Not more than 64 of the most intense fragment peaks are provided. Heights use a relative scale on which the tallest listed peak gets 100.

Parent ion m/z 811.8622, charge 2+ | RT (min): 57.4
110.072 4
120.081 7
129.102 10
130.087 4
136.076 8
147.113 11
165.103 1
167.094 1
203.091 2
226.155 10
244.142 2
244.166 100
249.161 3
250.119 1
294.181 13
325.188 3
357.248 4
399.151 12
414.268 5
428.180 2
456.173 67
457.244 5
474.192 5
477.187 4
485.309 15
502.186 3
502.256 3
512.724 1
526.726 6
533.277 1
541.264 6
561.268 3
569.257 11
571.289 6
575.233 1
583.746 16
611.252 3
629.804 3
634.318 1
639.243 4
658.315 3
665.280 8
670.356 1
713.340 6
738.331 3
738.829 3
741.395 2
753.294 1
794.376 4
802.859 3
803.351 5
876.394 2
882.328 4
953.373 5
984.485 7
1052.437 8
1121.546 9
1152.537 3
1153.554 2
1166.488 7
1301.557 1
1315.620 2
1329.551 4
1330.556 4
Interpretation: FC[+57.0215]GHHNEAVNYFK
Conf.: 0.99
PTMs: carbamidomethylation on C2
Monoisotopic mass: 1621.7096 Da
Bond coverage: 12 of 12
Protein's organism: Gallus gallus
Measured neutral mass: 1621.710 Da
Order not fixed by the main ion series: none
Assigned peaks:
110.072	imm H
120.081	imm F
129.102	y1-H2O
130.087	y1-NH3
136.076	imm Y
147.113	y1
294.181	y2
457.244	y3
474.192	a4
477.187	b8^2
502.186	b4
526.726	b9^2
561.268	y9^2
571.289	y4
575.233	b10-NH3^2
583.746	b10^2
611.252	a5
629.804	y10^2
639.243	b5
658.315	y11^2
665.280	b11^2
670.356	y5
738.331	y12^2
738.829	y12^2 13C
741.395	y6
753.294	b6
802.859	parent-H2O^2
803.351	parent-NH3^2
882.328	b7
953.373	b8
984.485	y8
1052.437	b9
1121.546	y9
1166.488	b10
1301.557	a11
1315.620	y11
1329.551	b11
1330.556	b11 13C

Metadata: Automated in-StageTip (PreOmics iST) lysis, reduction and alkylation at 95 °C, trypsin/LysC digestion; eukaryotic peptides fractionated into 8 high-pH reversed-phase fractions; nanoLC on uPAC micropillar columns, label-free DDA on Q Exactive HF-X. Sample details: organism: Gallus gallus; fraction: high-pH fraction 7. The enzyme used for digestion was trypsin. Fragmentation method: HCD.